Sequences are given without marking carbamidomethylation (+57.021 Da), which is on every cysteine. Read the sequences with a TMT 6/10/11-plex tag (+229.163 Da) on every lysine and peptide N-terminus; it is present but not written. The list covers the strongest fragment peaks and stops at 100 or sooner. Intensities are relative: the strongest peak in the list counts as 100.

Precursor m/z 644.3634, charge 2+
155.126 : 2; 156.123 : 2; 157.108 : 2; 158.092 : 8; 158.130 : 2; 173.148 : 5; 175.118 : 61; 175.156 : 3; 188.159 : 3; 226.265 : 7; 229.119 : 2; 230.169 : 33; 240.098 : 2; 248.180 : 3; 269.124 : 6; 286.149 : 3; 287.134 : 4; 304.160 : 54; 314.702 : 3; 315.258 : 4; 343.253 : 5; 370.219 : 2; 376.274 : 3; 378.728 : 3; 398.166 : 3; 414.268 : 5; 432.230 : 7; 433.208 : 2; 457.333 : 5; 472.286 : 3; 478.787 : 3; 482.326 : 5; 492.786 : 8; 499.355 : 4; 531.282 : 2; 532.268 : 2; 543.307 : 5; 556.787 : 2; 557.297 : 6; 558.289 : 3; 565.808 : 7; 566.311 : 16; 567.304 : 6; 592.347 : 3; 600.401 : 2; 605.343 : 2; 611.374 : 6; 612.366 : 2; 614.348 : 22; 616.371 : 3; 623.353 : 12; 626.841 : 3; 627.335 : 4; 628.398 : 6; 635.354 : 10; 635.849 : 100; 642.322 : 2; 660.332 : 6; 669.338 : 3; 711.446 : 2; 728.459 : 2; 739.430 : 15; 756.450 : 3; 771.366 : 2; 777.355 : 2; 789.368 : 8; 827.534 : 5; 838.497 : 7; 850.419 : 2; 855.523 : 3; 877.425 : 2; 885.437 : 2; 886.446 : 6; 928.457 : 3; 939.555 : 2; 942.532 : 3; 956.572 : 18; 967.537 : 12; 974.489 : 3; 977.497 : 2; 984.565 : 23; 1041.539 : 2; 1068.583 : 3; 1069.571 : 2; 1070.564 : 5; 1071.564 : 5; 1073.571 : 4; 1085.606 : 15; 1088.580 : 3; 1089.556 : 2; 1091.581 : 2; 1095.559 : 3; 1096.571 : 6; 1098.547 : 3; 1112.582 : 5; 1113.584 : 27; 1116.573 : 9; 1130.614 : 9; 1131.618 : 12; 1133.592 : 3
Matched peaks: {"y(1)-H2O": 157.108, "y(1)-NH3": 158.092, "y(1)": 175.118, "int. VE": 229.119, "cleaved tag": 230.169, "y(2)-H2O": 286.149, "y(2)-NH3": 287.134, "y(2)": 304.160, "a(1)": 315.258, "b(1)": 343.253, "b(4)-NH3^2": 370.219, "b(4)^2": 378.728, "y(3)": 433.208, "b(2)-NH3": 482.326, "b(6)^2": 492.786, "b(2)": 499.355, "y(4)": 532.268, "a(3)": 600.401, "b(3)-NH3": 611.374, "b(3)": 628.398, "prec-H2O^2": 635.354, "prec-NH3^2": 635.849, "y(5)-H2O": 642.322, "y(5)": 660.332, "a(4)": 728.459, "b(4)-NH3": 739.430, "b(4)": 756.450, "y(6)-H2O": 771.366, "y(6)": 789.368, "b(5)-NH3": 838.497, "b(5)": 855.523, "y(7)-NH3": 928.457, "a(6)": 956.572, "b(6)-NH3": 967.537, "b(6)": 984.565, "b(7)-NH3": 1096.571}
Ranking:
- LREQVEER - 99%
Explained intensity: 58%; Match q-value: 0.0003; Observed mass: 1286.712 Da

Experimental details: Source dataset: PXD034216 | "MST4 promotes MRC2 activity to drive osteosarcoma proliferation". Taxonomy: Homo sapiens. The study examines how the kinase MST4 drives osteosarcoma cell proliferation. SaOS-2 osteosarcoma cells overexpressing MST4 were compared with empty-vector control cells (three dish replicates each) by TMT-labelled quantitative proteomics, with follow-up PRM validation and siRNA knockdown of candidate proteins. Proteolysis: trypsin. Note that the data were acquired on Orbitrap Fusion with HCD fragmentation.